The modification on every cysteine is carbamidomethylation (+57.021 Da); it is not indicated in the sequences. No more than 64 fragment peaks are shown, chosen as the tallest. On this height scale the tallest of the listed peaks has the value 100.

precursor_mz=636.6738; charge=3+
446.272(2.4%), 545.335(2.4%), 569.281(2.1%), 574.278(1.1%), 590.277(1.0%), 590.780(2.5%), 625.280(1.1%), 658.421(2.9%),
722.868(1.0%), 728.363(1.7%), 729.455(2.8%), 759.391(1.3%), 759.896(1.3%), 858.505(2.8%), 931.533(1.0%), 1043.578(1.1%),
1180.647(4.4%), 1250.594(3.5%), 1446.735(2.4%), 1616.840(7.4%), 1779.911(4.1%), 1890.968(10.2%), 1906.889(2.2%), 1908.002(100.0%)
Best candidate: KYVAEHHNAEAIVISAR
Reliability: 0.99
Modified residues: none
Monoisotopic mass: 1907.0013 Da
Matched intensity: 88%
Taxon: Akkermansia muciniphila
Ions assigned: 446.272 is y4; 545.335 is y5; 574.278 is b5-17; 590.277 is b10(2+); 658.421 is y6; 722.868 is b13-18(2+); 728.363 is b6; 729.455 is y7; 759.391 is y14(2+); 759.896 is y14(2+) isotope; 858.505 is y8; 1043.578 is y10; 1180.647 is y11; 1250.594 is b11; 1446.735 is y13; 1616.840 is y15; 1779.911 is y16; 1908.002 is p

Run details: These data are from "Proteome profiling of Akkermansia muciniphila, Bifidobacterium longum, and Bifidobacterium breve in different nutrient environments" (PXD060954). The sample originates from Akkermansia muciniphila ATCC BAA-835. The proteins had been digested by trypsin. Data were collected on timsTOF Pro.